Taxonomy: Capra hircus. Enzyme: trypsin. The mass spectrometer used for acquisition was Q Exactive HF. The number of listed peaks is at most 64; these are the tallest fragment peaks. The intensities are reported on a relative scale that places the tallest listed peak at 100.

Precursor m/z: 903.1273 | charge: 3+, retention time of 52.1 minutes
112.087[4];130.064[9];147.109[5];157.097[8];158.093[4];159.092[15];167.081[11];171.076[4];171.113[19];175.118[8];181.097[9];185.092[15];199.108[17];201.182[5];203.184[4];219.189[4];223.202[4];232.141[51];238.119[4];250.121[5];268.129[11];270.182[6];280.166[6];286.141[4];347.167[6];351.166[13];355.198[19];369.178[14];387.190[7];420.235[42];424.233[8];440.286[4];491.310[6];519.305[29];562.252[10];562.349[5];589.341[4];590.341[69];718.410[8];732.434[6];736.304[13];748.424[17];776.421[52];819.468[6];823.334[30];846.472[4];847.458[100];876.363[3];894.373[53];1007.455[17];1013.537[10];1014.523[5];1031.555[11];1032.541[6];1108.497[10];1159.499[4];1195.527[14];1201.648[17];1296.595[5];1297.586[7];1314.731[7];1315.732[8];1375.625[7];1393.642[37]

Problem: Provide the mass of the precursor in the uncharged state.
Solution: From (m/z − 1.00728) × 3 we get 2706.360 Da.

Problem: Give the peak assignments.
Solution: Imm-R-NH3 112.087 | internal-PS-CO 157.097 | y1-NH3 158.093 | Imm-W 159.092 | internal-PS-H2O 167.081 | internal-VA 171.113 | y1 175.118 | internal-PT-H2O 181.097 | internal-PS 185.092 | internal-PT 199.108 | y2 232.141 | y4(2+) 238.119 | internal-PTS-H2O 268.129 | internal-PTS 286.141 | y3 347.167 | internal-PSIG 355.198 | b1 420.235 | a2 491.310 | b2 519.305 | y5 562.252 | a3 562.349 | b3 590.341 | y6 736.304 | a4 748.424 | b4 776.421 | a5 819.468 | y7 823.334 | b5 847.458 | y8-H2O 876.363 | y8 894.373 | y9 1007.455 | b7-H2O 1013.537 | b7 1031.555 | y10 1108.497 | y11 1195.527 | b9 1201.648 | y12 1296.595 | b10 1314.731 | b10 13C 1315.732 | y13-H2O 1375.625 | y13 1393.642

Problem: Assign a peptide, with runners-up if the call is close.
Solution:
1. [iTRAQ8plex]-DVAWAPSIGLPTSTIASC[Propionamide]SQDGR	90%

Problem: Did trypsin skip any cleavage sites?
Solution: No, none.

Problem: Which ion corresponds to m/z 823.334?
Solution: Peak m/z 823.334 -> y7: the last 7 residues (SCSQDGR), charge 1+.

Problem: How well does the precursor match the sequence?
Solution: theoretical_mz=903.1269; error=+0.4 ppm.